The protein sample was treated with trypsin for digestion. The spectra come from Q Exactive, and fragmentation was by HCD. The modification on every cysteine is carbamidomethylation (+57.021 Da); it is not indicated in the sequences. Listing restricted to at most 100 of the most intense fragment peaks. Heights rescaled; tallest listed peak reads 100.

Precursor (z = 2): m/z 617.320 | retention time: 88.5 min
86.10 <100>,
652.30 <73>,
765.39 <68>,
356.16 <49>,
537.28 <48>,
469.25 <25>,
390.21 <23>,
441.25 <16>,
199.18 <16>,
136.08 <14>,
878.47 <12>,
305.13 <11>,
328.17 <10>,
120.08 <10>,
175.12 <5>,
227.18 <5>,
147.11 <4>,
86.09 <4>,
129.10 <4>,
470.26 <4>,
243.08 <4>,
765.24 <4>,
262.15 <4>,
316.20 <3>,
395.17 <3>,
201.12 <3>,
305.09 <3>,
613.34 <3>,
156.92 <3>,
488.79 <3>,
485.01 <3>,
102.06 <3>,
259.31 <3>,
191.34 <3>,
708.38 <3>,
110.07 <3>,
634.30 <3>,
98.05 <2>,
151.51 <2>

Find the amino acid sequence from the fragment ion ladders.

The precursor has m/z 617.320 and charge 2+, which gives a neutral mass of 1232.625 Da.

Here is the y series, read from the C-terminus and starting from water plus a proton (19.018):
y1 175.12: +156.10 = R
y2 262.15: +87.03 = S
y ion 390.21: +128.06 = possibly Q, or A + G (order not shown)
y ion 537.28: +147.07 = F
y ion 652.30: +115.02 = D
y ion 765.39: +113.09 = L/I
y ion 878.47: +113.08 = L/I
Whole peptide (MH+) minus the last y ion: 355.16 = a gap, left open

b ions, from the N-terminus, starting at a proton (1.007):
b ion 243.08: +242.07 = a gap, left open
b ion 356.16: +113.08 = L/I
b ion 469.25: +113.09 = L/I

Combined: <gap 242.07>LLLDF<gap 128.06>SR. These steps give only the mass of each gap. Each L may be isoleucine.

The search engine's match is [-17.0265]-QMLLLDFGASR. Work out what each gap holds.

[-17.0265]-QM weighs 242.073, for the gap of 242.07.
GA weighs 128.059, for the gap of 128.06.
Its calculated mass is 1232.622 Da, and the precursor gives 1232.625.

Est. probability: 99%
Peak identities: immonium L/I = 86.10; y6 = 652.30; y7 = 765.39; b3 = 356.16; y5 = 537.28; b4 = 469.25; y4 = 390.21; a4 = 441.25; int. LL-CO = 199.18; y8 = 878.47; a3 = 328.17; immonium F = 120.08; y1 = 175.12; int. LL = 227.18; b2 = 243.08; y2 = 262.15; y6-H2O = 634.30